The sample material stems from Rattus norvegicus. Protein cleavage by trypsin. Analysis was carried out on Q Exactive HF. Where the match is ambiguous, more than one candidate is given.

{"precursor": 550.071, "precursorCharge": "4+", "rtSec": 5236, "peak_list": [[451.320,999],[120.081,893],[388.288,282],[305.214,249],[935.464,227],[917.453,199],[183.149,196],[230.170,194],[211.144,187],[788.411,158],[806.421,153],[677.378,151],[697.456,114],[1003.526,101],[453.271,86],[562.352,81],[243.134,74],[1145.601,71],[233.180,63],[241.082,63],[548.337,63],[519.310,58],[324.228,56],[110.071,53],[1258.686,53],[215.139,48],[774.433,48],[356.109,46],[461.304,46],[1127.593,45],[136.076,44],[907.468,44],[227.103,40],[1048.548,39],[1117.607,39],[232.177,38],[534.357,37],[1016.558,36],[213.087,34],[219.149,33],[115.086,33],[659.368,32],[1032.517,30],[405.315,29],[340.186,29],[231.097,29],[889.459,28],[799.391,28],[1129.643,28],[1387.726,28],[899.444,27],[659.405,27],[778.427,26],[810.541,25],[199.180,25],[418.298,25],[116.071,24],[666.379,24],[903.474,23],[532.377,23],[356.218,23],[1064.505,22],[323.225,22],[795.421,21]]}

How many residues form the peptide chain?
Its length is 13 residues.

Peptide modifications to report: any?
Yes, the peptide carries a TMTpro tag on K4 and a TMTpro tag on K13.

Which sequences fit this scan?
EEDK(+304.21)EPLIELFVK(+304.21) (prob. 0.99)

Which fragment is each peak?
immonium F (120.081), internal PL-CO (183.149), internal PL (211.144), internal IE-CO (215.139), internal EP (227.103), a2 (231.097), b2-H2O (241.082), internal IE (243.134), cleaved tag (305.214), internal PLI (324.228), internal EPL (340.186), b3-H2O (356.109), internal LIE (356.218), y1 (451.320), internal EPLI (453.271), y2-H2O (532.377), internal K(+304.21)E-CO (534.357), internal DK(+304.21) (548.337), internal K(+304.21)E (562.352), internal EDK(+304.21)-H2O (659.368), internal K(+304.21)EP (659.405), internal EDK(+304.21) (677.378), y3 (697.456), internal DK(+304.21)EP (774.433), a4 (778.427), b4-H2O (788.411), b4 (806.421), y4 (810.541), a5 (907.468), b5-H2O (917.453), b5 (935.464), b6 (1032.517), a7 (1117.607), b7-H2O (1127.593), b7 (1145.601), b8 (1258.686), b9 (1387.726)

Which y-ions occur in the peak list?
y1, y3 and y4.

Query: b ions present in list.
b4, b5, b6, b7, b8 and b9.